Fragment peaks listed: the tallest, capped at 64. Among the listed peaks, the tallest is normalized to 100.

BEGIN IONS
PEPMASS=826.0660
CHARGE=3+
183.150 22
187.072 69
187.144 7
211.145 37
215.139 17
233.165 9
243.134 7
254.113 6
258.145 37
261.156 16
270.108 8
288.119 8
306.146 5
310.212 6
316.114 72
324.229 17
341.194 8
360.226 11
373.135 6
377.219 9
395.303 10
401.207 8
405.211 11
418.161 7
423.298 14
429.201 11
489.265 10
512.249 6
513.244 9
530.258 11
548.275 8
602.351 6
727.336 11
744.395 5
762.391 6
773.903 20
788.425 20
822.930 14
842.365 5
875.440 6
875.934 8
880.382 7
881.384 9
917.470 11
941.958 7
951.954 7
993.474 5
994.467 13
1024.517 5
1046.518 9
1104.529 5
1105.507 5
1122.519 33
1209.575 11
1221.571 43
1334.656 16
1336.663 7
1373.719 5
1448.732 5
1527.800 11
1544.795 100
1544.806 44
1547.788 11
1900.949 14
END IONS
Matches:
* GTEITLFPSSAYYEEWLEVNK (confidence 90%)
Modified residues: none
Molecular formula: C115H166N24O37
Monoisotopic mass: 2475.1846 Da
Precursor error: -3.4 ppm
Matched intensity: 13%
Backbone bonds with an ion: 11 of 20
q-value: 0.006
Protein's organism: Flavobacterium johnsoniae
Measured neutral mass: 2475.176 Da
Residues the ladder does not order: G1-E3, T5-F7, P8-Y12, N20-K21
Assigned peaks:
- y2+, 261.156
- b3-H2O+, 270.108
- b3+, 288.119
- y3+, 360.226
- b4+, 401.207
- y4+, 489.265
- y5+, 602.351
- b7-H2O+, 744.395
- b7+, 762.391
- y6+, 788.425
- y7+, 917.470
- y8+, 1046.518
- y9+, 1209.575

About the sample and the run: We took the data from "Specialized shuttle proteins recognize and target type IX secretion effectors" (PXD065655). The sample material stems from Flavobacterium johnsoniae. Protease used: trypsin. The instrument used was Q Exactive Plus. Where isotope peaks gave a fragment's charge, it was converted to its singly charged m/z.